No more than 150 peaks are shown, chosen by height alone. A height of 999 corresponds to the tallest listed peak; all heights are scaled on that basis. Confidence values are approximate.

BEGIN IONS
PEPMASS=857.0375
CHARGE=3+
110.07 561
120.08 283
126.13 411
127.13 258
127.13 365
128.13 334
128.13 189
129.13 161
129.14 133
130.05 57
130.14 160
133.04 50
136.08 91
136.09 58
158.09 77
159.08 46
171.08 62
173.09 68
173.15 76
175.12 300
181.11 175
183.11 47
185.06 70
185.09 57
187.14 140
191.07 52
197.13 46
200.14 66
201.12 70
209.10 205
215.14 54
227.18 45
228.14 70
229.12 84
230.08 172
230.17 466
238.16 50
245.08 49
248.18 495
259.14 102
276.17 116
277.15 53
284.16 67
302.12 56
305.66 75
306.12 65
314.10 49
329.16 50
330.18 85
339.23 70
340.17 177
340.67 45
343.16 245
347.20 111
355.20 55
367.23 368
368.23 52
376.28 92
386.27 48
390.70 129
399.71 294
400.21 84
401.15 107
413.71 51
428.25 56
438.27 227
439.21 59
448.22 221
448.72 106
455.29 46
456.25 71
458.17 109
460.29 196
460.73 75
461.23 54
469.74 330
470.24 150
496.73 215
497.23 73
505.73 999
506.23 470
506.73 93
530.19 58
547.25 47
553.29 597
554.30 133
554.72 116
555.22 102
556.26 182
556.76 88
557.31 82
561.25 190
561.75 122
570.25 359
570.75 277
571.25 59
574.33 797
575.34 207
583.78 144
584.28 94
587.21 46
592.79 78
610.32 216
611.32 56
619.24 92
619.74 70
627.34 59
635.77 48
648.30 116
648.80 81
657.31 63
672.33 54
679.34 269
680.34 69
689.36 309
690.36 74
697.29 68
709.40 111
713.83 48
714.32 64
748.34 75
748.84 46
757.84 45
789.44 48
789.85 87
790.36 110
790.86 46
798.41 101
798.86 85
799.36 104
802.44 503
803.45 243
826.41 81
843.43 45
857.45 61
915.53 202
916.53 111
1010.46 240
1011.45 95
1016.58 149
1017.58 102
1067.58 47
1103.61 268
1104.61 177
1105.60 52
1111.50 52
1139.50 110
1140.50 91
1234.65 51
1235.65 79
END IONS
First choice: [TMT6plex]-HADGS[Phospho]FS[Phospho]DEMSTILDNLATR, 0.99
Mods: a TMT 6/10/11-plex tag on the N-terminus, phosphorylation on S5 and phosphorylation on S7; Elemental formula: C98[13C]4H164N27[15N]O43P2S; Monoisotopic mass: 2568.0808 Da; Precursor mass error: +3.9 ppm; Bond coverage: 15 of 19; Taxon: Mus musculus; Observed mass: 2568.091 Da; Residues the ladder does not order: S5-E9
Fragment ions: 110.07 -> immonium H, 120.08 -> immonium F, 126.13 -> reporter ion, 127.13 -> reporter ion, 127.13 -> reporter ion, 128.13 -> reporter ion, 128.13 -> reporter ion, 129.13 -> reporter ion, 129.14 -> reporter ion, 130.14 -> reporter ion, 158.09 -> y1-NH3, 173.09 -> int(AT), 175.12 -> y1, 187.14 -> int(TI-CO), 197.13 -> int(TI-H2O), 200.14 -> int(NL-CO), 201.12 -> int(LD-CO), 215.14 -> int(TI), 227.18 -> int(IL), 228.14 -> int(NL), 229.12 -> int(LD), 230.08 -> int(DN), 230.17 -> whole tag, 245.08 -> int(DE), 259.14 -> y2-NH3, 276.17 -> y2, 277.15 -> b3++, 305.66 -> b4++, 330.18 -> y3-NH3, 339.23 -> a1, 340.17 -> b5-H3PO4++, 340.67 -> b5-H3PO4++ M+1, 343.16 -> int(LDN), 347.20 -> y3, 367.23 -> b1, 368.23 -> b1 M+1, 413.71 -> b6-H3PO4++, 438.27 -> b2, 456.25 -> int(ILDN), 460.29 -> y4, 553.29 -> b3, 554.30 -> b3 M+1, 554.72 -> b8-H3PO4++, 555.22 -> b8-H3PO4++ M+1, 557.31 -> y5-NH3, 574.33 -> y5, 575.34 -> y5 M+1, 610.32 -> b4, 611.32 -> b4 M+1, 619.24 -> b9-H3PO4++, 619.74 -> b9-H3PO4++ M+1, 672.33 -> y6-NH3, 679.34 -> b5-H3PO4, 680.34 -> b5-H3PO4 M+1, 689.36 -> y6, 690.36 -> y6 M+1, 802.44 -> y7, 803.45 -> y7 M+1, 826.41 -> b6-H3PO4, 915.53 -> y8, 916.53 -> y8 M+1, 1016.58 -> y9, 1017.58 -> y9 M+1, 1103.61 -> y10, 1104.61 -> y10 M+1, 1105.60 -> y10 M+2, 1234.65 -> y11

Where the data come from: Sampled organism(s): Mus musculus. The sample: strain: C57BL/6J; material: pancreatic islets.